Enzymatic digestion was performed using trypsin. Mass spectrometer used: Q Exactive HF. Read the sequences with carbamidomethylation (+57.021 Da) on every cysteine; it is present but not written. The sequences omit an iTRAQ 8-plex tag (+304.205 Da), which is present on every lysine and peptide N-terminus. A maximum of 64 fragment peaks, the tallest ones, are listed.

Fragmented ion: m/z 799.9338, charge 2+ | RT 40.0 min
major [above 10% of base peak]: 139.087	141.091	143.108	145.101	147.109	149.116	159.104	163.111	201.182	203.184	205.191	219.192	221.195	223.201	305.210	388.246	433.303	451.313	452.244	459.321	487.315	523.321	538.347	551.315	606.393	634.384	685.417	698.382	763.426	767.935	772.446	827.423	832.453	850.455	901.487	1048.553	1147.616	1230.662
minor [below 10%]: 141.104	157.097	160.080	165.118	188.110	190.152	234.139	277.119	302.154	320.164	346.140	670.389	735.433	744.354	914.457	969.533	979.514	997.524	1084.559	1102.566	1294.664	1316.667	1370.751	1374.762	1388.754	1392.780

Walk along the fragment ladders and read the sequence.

In neutral form, the 2+ precursor at m/z 799.9338 has a mass of 1597.853 Da.

Stepping through the y ions from the C-terminus, beginning from water plus a proton (19.018):
y1 451.313: +432.295 = K(+304.21)
y2 538.347: +87.034 = S
y3 685.417: +147.070 = F
y4 772.446: +87.029 = S
y5 901.487: +129.041 = E
y6 1048.553: +147.066 = F
y7 1147.616: +99.063 = V
From: last y ion; to: whole peptide (MH+); difference: 451.24 = M(+15.99) with the terminal +304.21

b series read N-terminus first; origin at a proton (1.007):
b1 452.244: +451.237 = M(+15.99) with the terminal +304.21
b2 551.315: +99.071 = V
b3 698.382: +147.067 = F
b4 827.423: +129.041 = E
b5 914.457: +87.034 = S
(MH+ - H2O) less the final b ion: 666.39 = an unassigned stretch

Match = M(ox)VFESFSK, mass (calc.) = 1597.864 Da.

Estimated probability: 0.99
Explained peaks:
ion	m/z
y1	451.313
y2	538.347
y3	685.417
y4	772.446
y5	901.487
y6	1048.553
y7	1147.616
b1	452.244
b2	551.315
b3	698.382
b4	827.423
b5	914.457
y1-H2O	433.303
b2-CH4SO	487.315
b3-CH4SO	634.384
b4-CH4SO	763.426
b5-CH4SO	850.455
b6-CH4SO	997.524
b7-CH4SO	1084.559
a2	523.321
a3	670.389
prec-CH4SO++	767.935
whole tag	305.210